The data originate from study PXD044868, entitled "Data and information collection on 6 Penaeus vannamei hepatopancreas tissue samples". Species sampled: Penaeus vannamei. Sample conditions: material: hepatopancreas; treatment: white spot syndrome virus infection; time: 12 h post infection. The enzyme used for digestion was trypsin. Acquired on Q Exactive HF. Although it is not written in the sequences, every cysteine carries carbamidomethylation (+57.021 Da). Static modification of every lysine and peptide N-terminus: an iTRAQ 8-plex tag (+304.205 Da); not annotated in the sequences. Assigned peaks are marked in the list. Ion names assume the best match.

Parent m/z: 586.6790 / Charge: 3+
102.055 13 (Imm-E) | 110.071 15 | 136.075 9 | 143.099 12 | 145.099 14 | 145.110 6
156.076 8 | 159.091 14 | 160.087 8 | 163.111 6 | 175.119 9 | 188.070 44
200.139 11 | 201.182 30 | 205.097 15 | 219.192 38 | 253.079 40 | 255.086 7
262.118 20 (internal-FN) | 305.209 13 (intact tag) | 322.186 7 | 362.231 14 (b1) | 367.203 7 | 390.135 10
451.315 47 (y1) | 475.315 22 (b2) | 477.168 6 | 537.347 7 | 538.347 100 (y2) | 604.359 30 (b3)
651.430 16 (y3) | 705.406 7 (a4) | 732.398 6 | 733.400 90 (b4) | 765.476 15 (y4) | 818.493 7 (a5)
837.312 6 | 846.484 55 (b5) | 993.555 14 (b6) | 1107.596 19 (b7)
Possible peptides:
  GLEELFNISK [firm, 99%]
PTMs: only the fixed ones; Explained intensity: 59%; Bonds covered: 9 of 9; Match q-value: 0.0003; Species: Penaeus vannamei; Observed mass: 1757.015 Da